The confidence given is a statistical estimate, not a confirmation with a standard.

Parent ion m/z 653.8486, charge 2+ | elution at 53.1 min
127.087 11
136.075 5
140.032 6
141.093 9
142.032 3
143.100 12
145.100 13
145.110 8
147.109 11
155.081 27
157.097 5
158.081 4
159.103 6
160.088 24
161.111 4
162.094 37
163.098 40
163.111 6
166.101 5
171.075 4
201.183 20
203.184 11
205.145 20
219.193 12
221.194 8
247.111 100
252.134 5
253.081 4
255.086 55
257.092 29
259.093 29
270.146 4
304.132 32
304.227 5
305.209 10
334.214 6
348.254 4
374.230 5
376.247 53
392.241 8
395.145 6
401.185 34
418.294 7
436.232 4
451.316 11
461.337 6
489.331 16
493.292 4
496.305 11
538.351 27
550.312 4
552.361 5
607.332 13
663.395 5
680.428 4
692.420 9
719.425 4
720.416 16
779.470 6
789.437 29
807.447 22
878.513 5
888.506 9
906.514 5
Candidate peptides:
#1 (itraq8)-STGGISVPGPM (almost certain)
Theoretical neutral mass: 1305.6905 Da | Share of listed intensity explained: 32% | Bond coverage: 9 of 10 | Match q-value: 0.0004 | From protein: Collagen alpha-1(I) chain (COL1A1, P02452) | Protein's organism: Homo sapiens | Cleavage: one end was not made by the enzyme | Order not shown by the fragments: P10-M11
Fragment annotation:
127.087 11 none
136.075 5 none
140.032 6 none
141.093 9 none
142.032 3 none
143.100 12 none
145.100 13 none
145.110 8 none
147.109 11 none
155.081 27 none
157.097 5 none
158.081 4 none
159.103 6 none
160.088 24 none
161.111 4 none
162.094 37 none
163.098 40 none
163.111 6 none
166.101 5 none
171.075 4 none
201.183 20 none
203.184 11 none
205.145 20 none
219.193 12 none
221.194 8 none
247.111 100 y2
252.134 5 int(PGP)
253.081 4 none
255.086 55 none
257.092 29 none
259.093 29 none
270.146 4 none
304.132 32 y3
304.227 5 none
305.209 10 intact tag
334.214 6 none
348.254 4 none
374.230 5 none
376.247 53 none
392.241 8 b1
395.145 6 none
401.185 34 y4
418.294 7 none
436.232 4 none
451.316 11 none
461.337 6 none
489.331 16 none
493.292 4 b2
496.305 11 none
538.351 27 none
550.312 4 b3
552.361 5 none
607.332 13 b4
663.395 5 none
680.428 4 none
692.420 9 a5
719.425 4 none
720.416 16 b5
779.470 6 none
789.437 29 b6-H2O
807.447 22 b6
878.513 5 none
888.506 9 b7-H2O
906.514 5 b7

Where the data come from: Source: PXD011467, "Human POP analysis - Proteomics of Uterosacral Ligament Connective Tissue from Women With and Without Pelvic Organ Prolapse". This one is from Homo sapiens. Conditions of this sample: material: uterosacral ligament connective tissue. Enzymatic digestion was performed using trypsin. Acquisition was done on Q Exactive.